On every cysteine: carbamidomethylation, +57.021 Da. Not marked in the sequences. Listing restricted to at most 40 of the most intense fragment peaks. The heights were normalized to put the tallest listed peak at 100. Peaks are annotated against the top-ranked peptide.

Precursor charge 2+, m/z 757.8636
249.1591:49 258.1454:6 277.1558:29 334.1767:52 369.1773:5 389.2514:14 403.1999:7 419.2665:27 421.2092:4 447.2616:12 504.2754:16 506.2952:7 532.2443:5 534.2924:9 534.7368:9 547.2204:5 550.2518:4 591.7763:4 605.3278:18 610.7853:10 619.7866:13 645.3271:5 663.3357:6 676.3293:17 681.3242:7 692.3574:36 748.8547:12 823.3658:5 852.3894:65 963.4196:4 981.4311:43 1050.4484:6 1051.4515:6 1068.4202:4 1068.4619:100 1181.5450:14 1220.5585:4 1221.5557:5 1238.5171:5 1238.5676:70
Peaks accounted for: a2 = 249.1591, int(GLS) = 258.1454, b2 = 277.1558, b3 = 334.1767, y3 = 389.2514, a4 = 419.2665, b4 = 447.2616, a5 = 506.2952, b5 = 534.2924, y9++ = 534.7368, y5 = 605.3278, y11-H2O++ = 610.7853, y11++ = 619.7866, b6-H2O = 645.3271, b6 = 663.3357, y12++ = 676.3293, y6 = 692.3574, precursor-H2O++ = 748.8547, b7 = 823.3658, y7 = 852.3894, y8-H2O = 963.4196, y8 = 981.4311, y9-H2O = 1050.4484, y9-H2O 13C = 1051.4515, y9 = 1068.4619, y10 = 1181.5450, y11-H2O = 1220.5585, y11-H2O 13C = 1221.5557, y11 = 1238.5676
ID: YIGLSECSSETLR (high, 99%)
Chemical formula: C63H103N17O24S
Calculated mass: 1513.7083 Da
Precursor error: +2.9 ppm
Share of listed intensity explained: 91%
Bonds covered: 9 of 12
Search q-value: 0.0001
Order taken from the database: S9-E10, T11-R13

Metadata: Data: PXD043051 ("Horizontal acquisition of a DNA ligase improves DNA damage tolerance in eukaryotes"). The analysed material came from Adineta vaga. Sample conditions: material: whole animal soluble protein extract. The digest was prepared with trypsin. The experiment used timsTOF Pro as its mass spectrometer.